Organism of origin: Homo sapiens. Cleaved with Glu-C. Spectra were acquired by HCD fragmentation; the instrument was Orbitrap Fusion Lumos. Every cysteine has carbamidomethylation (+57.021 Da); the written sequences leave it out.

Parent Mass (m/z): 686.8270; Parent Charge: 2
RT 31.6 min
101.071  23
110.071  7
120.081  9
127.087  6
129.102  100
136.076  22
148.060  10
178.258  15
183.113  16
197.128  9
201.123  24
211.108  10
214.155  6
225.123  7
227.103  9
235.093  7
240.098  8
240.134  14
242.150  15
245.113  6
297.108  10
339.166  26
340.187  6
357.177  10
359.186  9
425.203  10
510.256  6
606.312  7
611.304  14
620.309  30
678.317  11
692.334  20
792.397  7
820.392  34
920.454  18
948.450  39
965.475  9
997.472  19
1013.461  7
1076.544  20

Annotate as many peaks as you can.
297.11 (y(2) +YD), 425.20 (y(3) +K), 359.19 (b(3) +AMR), 692.33 (b(5) +WF), 820.39 (b(6) +Q), 948.45 (b(7) +Q), 1076.54 (b(8) +K), 620.31 (b(9)^2+ +Y), 611.30 (b(9)-18^2+), 792.40 (a(6)), 920.45 (a(7)), 678.32 (parent-17^2+), 101.07 (Imm-Q), 120.08 (Imm-F), 136.08 (Imm-Y)

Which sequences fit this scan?
1. AMRWFQQKYD [99%]

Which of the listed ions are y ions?
y2 and y3.

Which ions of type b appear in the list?
b3, b5, b6, b7, b8 and b9.